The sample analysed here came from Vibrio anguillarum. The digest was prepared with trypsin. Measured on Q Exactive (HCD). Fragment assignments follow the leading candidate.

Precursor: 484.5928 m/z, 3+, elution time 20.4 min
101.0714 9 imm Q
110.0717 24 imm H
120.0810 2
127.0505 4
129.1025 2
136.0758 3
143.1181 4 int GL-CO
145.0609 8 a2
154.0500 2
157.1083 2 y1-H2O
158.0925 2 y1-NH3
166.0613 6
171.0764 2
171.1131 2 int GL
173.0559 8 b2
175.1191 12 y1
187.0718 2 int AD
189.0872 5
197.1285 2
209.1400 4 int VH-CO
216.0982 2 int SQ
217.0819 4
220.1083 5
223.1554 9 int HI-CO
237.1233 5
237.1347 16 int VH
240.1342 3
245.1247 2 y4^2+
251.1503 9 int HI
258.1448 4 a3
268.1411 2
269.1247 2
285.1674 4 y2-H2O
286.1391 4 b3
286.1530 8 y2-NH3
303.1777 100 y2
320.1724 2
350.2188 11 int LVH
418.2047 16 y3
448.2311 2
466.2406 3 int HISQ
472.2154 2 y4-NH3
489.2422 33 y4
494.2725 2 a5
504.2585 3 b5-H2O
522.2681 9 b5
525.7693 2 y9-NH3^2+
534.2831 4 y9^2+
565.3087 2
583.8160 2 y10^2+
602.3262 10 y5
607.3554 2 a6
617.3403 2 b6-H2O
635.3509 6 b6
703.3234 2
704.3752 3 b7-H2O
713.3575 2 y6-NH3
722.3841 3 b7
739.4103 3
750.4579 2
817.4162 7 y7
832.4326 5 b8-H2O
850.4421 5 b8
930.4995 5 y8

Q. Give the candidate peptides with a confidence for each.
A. DGLVHISQIADQR (very strong, 99%)

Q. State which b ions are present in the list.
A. b2, b3, b5, b6, b7 and b8.

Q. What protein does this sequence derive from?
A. Polyribonucleotide nucleotidyltransferase (pnp, A0ABR9Z6Z0), residues 647 to 659.